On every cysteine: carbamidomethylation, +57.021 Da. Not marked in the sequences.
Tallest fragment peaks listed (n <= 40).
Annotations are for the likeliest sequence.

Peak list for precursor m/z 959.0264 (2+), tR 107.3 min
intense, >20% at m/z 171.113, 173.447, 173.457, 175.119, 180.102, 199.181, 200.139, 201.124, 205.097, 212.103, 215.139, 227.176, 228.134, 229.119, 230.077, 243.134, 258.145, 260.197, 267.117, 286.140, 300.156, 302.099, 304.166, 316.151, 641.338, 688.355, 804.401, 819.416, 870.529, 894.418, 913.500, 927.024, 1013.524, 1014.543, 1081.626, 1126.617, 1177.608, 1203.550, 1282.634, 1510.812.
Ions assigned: 260.197 [y2], 229.119 [b2], 300.156 [b3], 1013.524 [b9], 1126.617 [b10], 1510.812 [b14], 201.124 [a2], 927.024 [prec-CH4SO(2+)]
ID: DLAITLDRDILVGDM(ox)IK 90%
Modified residues: oxidation on M15
Theoretical neutral mass: 1916.0289 Da
Share of listed intensity explained: 25%
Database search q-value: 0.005
Taxon: Fusobacterium nucleatum

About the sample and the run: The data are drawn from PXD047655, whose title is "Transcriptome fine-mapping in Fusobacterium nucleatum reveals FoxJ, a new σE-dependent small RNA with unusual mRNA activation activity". Sample source (organism): Fusobacterium nucleatum subsp. nucleatum ATCC 23726. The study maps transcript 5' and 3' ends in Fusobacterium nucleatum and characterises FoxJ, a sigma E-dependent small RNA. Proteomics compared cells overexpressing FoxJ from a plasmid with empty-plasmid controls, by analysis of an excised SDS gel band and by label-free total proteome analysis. Recorded for this sample: strain: ATCC 23726; material: cells; genome: NZ_CP028109.1. Protein cleavage by trypsin. Instrument = Orbitrap Fusion; fragmentation = HCD.